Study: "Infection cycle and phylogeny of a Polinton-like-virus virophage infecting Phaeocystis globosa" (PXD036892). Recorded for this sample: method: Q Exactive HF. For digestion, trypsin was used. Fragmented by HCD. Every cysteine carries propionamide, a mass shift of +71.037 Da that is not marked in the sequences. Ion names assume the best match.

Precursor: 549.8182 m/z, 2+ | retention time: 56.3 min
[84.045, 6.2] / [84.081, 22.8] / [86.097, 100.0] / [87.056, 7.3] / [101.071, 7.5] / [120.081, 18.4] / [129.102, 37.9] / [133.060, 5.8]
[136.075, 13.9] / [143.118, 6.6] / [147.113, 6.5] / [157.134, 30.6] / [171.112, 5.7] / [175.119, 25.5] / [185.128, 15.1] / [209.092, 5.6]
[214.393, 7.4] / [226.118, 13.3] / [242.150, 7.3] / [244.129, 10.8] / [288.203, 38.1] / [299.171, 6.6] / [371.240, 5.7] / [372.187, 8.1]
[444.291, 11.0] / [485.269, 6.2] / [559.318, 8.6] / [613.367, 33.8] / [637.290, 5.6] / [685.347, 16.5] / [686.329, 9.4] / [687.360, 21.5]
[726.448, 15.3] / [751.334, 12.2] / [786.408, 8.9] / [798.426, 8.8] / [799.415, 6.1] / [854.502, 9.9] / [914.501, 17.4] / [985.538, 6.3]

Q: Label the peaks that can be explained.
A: {"84.045": "imm(Q-NH3)", "86.097": "imm(L/I)", "101.071": "imm(Q)", "157.134": "a2", "175.119": "y1", "185.128": "b2", "242.150": "b3", "299.171": "b4", "444.291": "y4", "559.318": "y5", "914.501": "y9", "985.538": "y10"}

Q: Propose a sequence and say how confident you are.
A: LAGGLQDGLVR, probability 99%

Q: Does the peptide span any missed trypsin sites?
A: No.